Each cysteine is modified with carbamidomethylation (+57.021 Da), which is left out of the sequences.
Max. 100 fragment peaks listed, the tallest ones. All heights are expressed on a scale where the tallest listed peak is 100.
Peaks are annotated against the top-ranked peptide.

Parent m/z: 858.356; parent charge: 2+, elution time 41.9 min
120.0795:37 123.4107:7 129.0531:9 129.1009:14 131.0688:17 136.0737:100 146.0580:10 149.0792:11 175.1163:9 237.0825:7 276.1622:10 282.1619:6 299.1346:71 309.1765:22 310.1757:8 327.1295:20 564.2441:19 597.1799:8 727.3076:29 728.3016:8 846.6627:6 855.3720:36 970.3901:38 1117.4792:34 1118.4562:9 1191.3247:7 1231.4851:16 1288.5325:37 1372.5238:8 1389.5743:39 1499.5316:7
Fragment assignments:
m/z 120.0795: immonium F
m/z 136.0737: immonium Y
m/z 175.1163: y1
m/z 276.1622: y2
m/z 299.1346: a2
m/z 327.1295: b2
m/z 564.2441: y4
m/z 727.3076: y5
m/z 728.3016: b6-H2O
m/z 855.3720: y6
m/z 970.3901: y7
m/z 1231.4851: y9
m/z 1288.5325: y10
m/z 1372.5238: y11-NH3
m/z 1389.5743: y11
Sequences that fit:
  YYTGNFDQYCQTR (confidence 99%)
Theoretical neutral mass: 1714.7046 Da
Backbone bonds with an ion: 9 of 12
Protein: ABC transporter F family member 1 (ABCF1, Q9FJH6)
Neutral mass: 1714.697 Da

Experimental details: The sample originates from Arabidopsis thaliana. Proteolysis was carried out with trypsin. Instrument = Orbitrap Exploris 480; fragmentation = HCD.